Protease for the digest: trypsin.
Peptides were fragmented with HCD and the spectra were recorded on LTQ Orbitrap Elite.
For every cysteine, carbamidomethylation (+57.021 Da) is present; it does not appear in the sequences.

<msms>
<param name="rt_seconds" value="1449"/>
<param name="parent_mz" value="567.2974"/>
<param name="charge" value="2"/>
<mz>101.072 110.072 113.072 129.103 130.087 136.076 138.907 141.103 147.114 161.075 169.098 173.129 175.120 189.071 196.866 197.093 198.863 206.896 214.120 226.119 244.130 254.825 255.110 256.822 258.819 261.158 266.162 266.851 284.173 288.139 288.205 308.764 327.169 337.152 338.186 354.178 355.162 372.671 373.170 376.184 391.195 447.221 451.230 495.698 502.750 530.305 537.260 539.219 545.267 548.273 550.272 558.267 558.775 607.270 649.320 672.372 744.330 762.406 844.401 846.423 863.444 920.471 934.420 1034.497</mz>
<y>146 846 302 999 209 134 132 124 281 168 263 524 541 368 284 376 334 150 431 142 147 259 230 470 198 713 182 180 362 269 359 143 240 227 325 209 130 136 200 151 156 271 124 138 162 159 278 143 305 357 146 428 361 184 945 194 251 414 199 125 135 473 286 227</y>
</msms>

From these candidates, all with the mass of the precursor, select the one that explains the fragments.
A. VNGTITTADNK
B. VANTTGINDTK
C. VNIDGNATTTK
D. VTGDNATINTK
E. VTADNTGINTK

A.

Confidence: 0.99
Peak labels:
129.103	y1-H2O
649.320	y6
261.158	y2
920.471	y9
214.120	b2
762.406	y7
197.093	b2-NH3
558.775	precursor-NH3++
548.273	y5
147.114	y1
447.221	y4
130.087	y1-NH3
354.178	b4-H2O
376.184	y3
244.130	y2-NH3
863.444	y8
355.162	b4-NH3
846.423	y8-NH3